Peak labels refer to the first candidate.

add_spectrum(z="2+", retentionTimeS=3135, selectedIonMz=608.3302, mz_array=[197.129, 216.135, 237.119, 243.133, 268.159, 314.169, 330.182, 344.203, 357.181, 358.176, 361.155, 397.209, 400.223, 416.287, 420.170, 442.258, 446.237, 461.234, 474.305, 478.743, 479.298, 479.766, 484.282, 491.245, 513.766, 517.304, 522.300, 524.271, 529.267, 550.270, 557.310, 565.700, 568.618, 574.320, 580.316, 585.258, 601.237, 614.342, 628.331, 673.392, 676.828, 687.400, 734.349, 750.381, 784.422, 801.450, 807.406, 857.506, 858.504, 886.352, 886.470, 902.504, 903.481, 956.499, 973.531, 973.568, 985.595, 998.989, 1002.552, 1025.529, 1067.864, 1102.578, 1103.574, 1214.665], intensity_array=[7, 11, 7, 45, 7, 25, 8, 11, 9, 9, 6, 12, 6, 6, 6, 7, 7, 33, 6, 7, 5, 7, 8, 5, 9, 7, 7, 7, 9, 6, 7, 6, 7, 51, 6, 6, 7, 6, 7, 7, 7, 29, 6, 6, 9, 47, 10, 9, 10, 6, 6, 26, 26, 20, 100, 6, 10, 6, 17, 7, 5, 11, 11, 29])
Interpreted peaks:
461.234,y4
574.320,y5
687.400,y6
344.203,y6++
801.450,y7
902.504,y8
973.531,y9
1102.578,y10
243.133,b2
314.169,b3
529.267,b5
784.422,y7-NH3
956.499,y9-NH3
397.209,b4-H2O
1103.574,y10 isotope
Proposed peptides:
- LEATNLLNEAK (almost certain)
Modifications: none; Molecular formula: C52H90N14O19; Mass error: -4.0 ppm; Share of listed intensity explained: 52%; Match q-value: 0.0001; Organism: Flavobacterium johnsoniae; Precursor neutral mass: 1214.646 Da

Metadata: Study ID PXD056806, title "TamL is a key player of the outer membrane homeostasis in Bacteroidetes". The sample under study is from Flavobacterium johnsoniae. Sample conditions: medium: CYE medium. Protein digestion was performed with trypsin. Spectra from timsTOF Pro.